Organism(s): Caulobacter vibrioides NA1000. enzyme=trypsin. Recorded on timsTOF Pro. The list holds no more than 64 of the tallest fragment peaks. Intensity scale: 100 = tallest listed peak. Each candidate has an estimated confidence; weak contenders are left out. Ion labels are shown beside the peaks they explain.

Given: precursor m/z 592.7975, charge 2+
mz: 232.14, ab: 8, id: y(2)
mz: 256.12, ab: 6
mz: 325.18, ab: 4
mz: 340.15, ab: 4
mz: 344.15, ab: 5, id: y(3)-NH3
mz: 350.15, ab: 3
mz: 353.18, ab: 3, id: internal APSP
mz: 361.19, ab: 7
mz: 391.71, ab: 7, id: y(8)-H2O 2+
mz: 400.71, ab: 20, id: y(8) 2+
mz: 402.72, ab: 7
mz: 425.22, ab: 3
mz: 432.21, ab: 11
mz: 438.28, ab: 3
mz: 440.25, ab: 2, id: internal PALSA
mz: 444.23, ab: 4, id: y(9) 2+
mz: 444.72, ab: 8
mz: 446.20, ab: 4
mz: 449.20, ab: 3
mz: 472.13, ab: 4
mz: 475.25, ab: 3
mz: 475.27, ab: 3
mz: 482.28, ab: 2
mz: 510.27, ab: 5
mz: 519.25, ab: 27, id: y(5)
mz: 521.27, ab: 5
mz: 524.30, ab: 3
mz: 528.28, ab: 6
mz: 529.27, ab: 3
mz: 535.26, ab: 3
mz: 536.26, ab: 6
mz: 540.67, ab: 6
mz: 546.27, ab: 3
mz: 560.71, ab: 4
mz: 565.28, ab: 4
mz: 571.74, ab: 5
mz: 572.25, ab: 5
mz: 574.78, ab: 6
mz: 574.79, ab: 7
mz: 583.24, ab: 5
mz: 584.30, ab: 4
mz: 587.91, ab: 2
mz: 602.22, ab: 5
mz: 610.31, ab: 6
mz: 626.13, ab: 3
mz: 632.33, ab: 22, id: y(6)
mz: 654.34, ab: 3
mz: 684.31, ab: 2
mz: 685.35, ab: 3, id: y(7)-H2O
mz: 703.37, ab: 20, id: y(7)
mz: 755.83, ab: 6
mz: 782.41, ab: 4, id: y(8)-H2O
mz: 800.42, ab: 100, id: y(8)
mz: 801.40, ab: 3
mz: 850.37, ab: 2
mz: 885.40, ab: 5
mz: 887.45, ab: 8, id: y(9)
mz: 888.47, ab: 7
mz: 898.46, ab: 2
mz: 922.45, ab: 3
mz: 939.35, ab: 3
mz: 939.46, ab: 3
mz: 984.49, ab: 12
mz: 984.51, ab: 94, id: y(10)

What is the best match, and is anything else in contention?
EAPSPALSAEGR - 0.99

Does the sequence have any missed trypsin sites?
None present.

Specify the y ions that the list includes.
y2, y5, y6, y7, y8, y9 and y10.

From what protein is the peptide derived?
Biotin carboxylase (CCNA_01961, A0A0H3CAS3), residues 241 to 252.

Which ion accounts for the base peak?
It is y(8) at m/z 800.42: the last 8 residues (PALSAEGR), charge 1+.